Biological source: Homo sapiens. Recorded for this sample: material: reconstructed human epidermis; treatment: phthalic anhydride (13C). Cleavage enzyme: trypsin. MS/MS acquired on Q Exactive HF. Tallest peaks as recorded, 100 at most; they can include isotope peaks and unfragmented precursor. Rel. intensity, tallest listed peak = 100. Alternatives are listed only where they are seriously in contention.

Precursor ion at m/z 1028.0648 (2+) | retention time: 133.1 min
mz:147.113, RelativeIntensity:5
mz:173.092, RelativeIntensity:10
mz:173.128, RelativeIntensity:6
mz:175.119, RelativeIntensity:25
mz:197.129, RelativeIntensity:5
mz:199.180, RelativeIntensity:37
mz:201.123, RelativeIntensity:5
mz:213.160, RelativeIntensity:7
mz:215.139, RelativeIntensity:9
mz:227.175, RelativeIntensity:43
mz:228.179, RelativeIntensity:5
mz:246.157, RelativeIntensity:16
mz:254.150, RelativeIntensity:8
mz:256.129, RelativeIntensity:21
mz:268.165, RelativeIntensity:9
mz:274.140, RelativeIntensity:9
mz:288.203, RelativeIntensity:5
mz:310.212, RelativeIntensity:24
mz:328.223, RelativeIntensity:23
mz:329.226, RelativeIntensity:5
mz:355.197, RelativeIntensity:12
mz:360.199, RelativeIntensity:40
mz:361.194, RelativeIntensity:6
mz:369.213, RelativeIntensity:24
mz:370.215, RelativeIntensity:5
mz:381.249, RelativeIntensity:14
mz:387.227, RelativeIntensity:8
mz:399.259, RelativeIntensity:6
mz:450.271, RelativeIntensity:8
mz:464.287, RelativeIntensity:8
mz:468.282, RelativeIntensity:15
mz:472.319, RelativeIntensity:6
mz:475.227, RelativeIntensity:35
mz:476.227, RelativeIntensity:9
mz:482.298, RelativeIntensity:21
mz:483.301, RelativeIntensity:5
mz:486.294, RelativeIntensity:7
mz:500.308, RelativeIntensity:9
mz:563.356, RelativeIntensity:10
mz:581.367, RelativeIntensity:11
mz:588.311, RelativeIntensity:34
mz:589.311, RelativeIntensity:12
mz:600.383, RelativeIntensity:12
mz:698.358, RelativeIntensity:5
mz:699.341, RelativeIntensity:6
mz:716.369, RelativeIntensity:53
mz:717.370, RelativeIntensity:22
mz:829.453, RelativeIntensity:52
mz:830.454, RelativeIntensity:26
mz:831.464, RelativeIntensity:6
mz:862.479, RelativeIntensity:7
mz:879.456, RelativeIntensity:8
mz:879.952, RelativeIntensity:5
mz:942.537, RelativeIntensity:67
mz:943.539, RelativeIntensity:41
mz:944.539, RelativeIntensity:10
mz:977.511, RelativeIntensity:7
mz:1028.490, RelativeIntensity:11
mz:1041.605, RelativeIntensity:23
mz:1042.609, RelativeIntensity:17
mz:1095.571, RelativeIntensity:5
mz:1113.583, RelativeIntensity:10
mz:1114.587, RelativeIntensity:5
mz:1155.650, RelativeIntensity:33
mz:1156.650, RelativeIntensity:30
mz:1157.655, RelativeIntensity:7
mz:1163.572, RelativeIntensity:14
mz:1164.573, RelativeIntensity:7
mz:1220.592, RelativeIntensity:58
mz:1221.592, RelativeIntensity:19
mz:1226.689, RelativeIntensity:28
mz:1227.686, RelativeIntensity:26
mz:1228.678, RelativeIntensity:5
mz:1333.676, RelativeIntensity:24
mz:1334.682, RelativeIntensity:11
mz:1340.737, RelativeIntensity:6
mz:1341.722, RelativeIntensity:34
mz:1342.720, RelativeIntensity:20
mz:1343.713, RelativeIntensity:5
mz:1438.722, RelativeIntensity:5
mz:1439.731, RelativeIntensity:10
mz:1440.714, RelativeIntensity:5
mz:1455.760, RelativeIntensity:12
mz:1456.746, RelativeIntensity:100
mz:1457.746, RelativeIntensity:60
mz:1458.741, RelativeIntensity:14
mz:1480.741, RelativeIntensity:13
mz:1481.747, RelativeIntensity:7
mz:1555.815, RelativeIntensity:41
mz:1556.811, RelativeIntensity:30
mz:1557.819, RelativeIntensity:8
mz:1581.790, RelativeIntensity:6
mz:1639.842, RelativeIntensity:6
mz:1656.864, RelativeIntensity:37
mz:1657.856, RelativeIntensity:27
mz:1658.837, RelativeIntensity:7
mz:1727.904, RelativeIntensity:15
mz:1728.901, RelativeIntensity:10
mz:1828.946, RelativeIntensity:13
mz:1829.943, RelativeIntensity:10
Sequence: ILTATVDN[+0.9840]ANVLLQIDNAR (very high, 99%)
PTMs: deamidation on N8
Molecular formula: C88H151N25O31
Monoisotopic mass: 2054.1008 Da
Mass error: +6.9 ppm
Bond coverage: 17 of 18
Protein match: Keratin, type I cytoskeletal 14 (KRT14, P02533)
Organism: Homo sapiens
Residues the ladder does not order: none
Labelled peaks: 173.09 int(TA), 173.13 int(TV-CO), 175.12 y1, 197.13 int(LT-H2O), 199.18 a2, 201.12 int(TV), 213.16 int(VL), 215.14 int(LT), 227.18 b2, 228.18 b2 isotope, 246.16 y2, 256.13 int(TAT-H2O), 274.14 int(TAT), 310.21 b3-H2O, 328.22 b3, 329.23 b3 isotope, 360.20 y3, 381.25 b4-H2O, 387.23 int(LTAT), 399.26 b4, 475.23 y4, 476.23 y4 isotope, 482.30 b5-H2O, 483.30 b5-H2O isotope, 500.31 b5, 581.37 b6-H2O, 588.31 y5, 589.31 y5 isotope, 698.36 y6-H2O, 699.34 y6-NH3, 716.37 y6, 717.37 y6 isotope, 829.45 y7, 830.45 y7 isotope, 831.46 y7 2nd isotope, 942.54 y8, 943.54 y8 isotope, 944.54 y8 2nd isotope, 1041.61 y9, 1042.61 y9 isotope, 1095.57 b11-H2O, 1113.58 b11, 1114.59 b11 isotope, 1155.65 y10, 1156.65 y10 isotope, 1157.66 y10 2nd isotope, 1226.69 y11, 1227.69 y11 isotope, 1341.72 y12, 1342.72 y12 isotope, 1343.71 y12 2nd isotope, 1438.72 y13-H2O, 1456.75 y13, 1457.75 y13 isotope, 1458.74 y13 2nd isotope, 1555.82 y14, 1556.81 y14 isotope, 1557.82 y14 2nd isotope, 1639.84 y15-NH3, 1656.86 y15, 1657.86 y15 isotope, 1727.90 y16, 1728.90 y16 isotope, 1828.95 y17, 1829.94 y17 isotope